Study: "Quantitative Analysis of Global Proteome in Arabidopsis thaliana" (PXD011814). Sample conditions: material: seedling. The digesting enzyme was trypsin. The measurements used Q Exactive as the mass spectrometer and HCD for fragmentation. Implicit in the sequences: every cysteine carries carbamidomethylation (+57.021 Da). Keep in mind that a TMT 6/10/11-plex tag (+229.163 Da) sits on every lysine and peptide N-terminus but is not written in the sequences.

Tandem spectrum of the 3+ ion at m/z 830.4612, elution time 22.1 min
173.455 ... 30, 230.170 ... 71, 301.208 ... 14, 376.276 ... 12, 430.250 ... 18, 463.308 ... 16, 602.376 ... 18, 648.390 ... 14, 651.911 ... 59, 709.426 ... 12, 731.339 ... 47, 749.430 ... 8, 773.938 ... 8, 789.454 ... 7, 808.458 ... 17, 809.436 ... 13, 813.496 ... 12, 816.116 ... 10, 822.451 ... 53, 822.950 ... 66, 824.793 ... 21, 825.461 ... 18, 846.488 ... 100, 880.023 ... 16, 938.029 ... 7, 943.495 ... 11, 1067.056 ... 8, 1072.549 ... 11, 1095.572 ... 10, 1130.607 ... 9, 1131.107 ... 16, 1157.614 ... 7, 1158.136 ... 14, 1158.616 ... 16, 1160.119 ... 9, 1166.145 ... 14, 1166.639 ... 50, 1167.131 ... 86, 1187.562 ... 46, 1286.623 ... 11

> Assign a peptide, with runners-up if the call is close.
{"AEGEDVIEDVKPTGQSK": "99%"}

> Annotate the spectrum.
376.276 = y1; 463.308 = y2; 648.390 = y4; 749.430 = y5; 846.488 = y6; 602.376 = y7²⁺; 651.911 = y8²⁺; 709.426 = y9²⁺; 773.938 = y10²⁺; 880.023 = y12²⁺; 301.208 = b1; 430.250 = b2; 731.339 = b5; 943.495 = b7; 1187.562 = b9; 1286.623 = b10; 822.451 = b11²⁺; 824.793 = p-NH3³⁺; 230.170 = whole tag; 822.950 = b11²⁺ iso1

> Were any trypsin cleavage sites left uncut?
Count: 0.

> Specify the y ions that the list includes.
y1, y2, y4, y5, y6, y7, y8, y9, y10 and y12.